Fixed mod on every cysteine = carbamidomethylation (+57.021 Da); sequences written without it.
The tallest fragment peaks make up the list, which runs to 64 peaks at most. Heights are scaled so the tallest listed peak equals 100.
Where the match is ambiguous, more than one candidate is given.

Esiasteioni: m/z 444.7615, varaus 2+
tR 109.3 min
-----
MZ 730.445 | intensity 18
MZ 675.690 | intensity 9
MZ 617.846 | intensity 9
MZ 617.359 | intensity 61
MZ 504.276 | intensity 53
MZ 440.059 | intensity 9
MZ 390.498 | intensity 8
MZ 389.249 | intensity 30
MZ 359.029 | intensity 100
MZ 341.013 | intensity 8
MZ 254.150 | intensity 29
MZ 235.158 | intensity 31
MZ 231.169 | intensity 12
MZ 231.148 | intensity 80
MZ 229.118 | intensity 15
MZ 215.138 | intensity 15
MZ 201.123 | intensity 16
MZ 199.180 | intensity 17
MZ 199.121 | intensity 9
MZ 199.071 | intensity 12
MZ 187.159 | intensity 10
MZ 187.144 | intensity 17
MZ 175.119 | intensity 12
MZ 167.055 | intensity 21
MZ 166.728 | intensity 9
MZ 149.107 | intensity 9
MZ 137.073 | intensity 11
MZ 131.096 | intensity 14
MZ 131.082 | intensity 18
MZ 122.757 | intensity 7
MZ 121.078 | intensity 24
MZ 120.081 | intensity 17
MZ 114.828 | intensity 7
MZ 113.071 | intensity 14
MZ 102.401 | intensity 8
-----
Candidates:
* GTIIDLTR, firm, 99%
Modifications: none | Chemical formula: C38H69N11O13 | From protein: Chalcone isomerase domain-containing protein (LOC112288727, A0A2K1JWA4) | Location: 228-235 | Species: Physcomitrium patens | Precursor neutral mass: 887.508 Da | Order not fixed by the main ion series: G1-T2, L6-T7
Assigned peaks:
175.119: y1
389.249: y3
504.276: y4
617.359: y5
730.445: y6
254.150: b3-H2O
131.082: a2

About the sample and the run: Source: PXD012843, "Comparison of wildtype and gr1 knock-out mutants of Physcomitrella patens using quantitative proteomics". The biological source of the sample is Physcomitrium patens. Sample conditions: material: protonema; treatment: low light; mixed genotypes: wild type background (plastid roGFP2 sensor line) and gr1 knockout. The protease here was trypsin. Acquired on Q Exactive with HCD.